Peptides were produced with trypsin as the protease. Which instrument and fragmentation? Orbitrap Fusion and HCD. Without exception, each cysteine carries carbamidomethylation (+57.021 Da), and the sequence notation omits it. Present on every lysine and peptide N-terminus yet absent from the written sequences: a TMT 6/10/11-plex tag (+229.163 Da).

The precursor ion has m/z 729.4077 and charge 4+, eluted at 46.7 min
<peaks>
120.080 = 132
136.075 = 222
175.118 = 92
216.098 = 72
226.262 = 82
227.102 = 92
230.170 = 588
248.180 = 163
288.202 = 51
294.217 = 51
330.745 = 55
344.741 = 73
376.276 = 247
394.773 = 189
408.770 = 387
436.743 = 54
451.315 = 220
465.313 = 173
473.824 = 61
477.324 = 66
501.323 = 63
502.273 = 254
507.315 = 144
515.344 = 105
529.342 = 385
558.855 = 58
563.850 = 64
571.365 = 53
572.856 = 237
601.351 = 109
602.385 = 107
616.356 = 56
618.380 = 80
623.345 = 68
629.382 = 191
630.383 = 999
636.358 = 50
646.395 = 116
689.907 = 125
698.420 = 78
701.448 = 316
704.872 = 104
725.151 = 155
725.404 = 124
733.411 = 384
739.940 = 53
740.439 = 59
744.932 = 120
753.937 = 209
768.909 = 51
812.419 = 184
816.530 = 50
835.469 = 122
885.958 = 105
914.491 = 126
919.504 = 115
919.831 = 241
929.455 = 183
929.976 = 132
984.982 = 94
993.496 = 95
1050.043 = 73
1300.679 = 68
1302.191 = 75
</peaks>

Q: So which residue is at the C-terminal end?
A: Lysine, symbol K.

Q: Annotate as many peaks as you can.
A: 376.276 is y1 +K, 507.315 is y2 +M, 636.358 is y3 +E, 733.411 is y4 +P, 623.345 is y8++, 704.872 is y9++ +Y, 768.909 is y10++ +Q, 812.419 is y11++ +S, 885.958 is y12++ +F, 993.496 is y14++ +QS, 1050.043 is y15++ +L, 294.217 is b1++ +K, 344.741 is b2++ +T, 816.530 is b3 +Q, 408.770 is b3++, 465.313 is b4++ +L, 529.342 is b5++ +Q, 572.856 is b6++ +S, 646.395 is b7++ +F, 689.907 is b8++ +S, 753.937 is b9++ +Q, 835.469 is b10++ +Y, 436.743 is y5-NH3++, 984.982 is y14-NH3++, 563.850 is b6-H2O++, 744.932 is b9-H2O++, 725.151 is precursor-NH3++++, 216.098 is int QS, 227.102 is int PE, 120.080 is Imm-F, 136.075 is Imm-Y, 230.170 is cleaved tag, 725.404 is precursor-NH3++++ M+1

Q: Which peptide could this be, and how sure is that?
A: KTQLQSFSQYIENRPEMK
Confidence: 99%
Next best: none close

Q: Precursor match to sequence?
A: The computed m/z is 729.4071; the error is therefore +0.9 ppm.